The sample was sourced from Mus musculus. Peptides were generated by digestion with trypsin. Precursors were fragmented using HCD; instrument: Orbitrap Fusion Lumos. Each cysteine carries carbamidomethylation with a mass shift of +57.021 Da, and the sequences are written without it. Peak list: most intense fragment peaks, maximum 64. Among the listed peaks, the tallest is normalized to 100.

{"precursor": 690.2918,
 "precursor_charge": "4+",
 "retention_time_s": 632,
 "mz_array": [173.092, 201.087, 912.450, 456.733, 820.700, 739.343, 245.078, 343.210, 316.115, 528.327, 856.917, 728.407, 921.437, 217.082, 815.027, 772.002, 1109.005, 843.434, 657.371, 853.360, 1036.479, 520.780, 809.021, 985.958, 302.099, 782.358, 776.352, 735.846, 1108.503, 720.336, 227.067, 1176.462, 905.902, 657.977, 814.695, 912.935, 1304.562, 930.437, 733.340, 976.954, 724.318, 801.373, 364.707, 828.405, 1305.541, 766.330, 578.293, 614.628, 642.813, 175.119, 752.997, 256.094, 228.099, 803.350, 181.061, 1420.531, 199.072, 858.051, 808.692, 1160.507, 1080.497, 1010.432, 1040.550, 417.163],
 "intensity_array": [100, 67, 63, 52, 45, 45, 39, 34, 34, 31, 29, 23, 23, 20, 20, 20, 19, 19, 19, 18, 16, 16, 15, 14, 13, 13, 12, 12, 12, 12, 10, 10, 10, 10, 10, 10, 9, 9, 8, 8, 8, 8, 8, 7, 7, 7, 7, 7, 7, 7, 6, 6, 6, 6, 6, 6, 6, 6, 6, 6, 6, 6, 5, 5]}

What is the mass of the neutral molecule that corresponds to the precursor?
2757.138 Da [(m/z − 1.00728) × 4].

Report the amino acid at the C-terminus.
The residue is arginine (R).

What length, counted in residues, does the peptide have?
26 residues.

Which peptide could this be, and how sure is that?
AEDEGSTEEGGKADEDKS[Phospho]DAEGKPAR 99%

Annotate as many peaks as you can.
ion	m/z
y1	175.119
y3	343.210
y5	528.327
y6	657.371
y7	728.407
y7^2	364.707
y8	843.434
y9	1010.432
y17^2	905.902
y21^3	752.997
y22^3	772.002
y24^3	853.360
b2	201.087
b3	316.115
y9-98	912.450
y9-98^2	456.733
y10-98	1040.550
y10-98^2	520.780
y11-98^2	578.293
y12-98^2	642.813
y14-98^2	735.846
y16-98^2	828.405
y17-98^2	856.917
y18-98^2	921.437
y19-98^2	985.958
y20-98^2	1036.479
y22-98^2	1108.503
a2	173.092
int. ED-28	217.082
int. ED-18	227.067
int. ED	245.078
int. DEG	302.099
int. TEEG	417.163
y22-98^2 M+1	1109.005

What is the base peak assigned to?
The m/z 173.092 peak is a2, meaning the first 2 residues (AE), charge 1+, minus CO.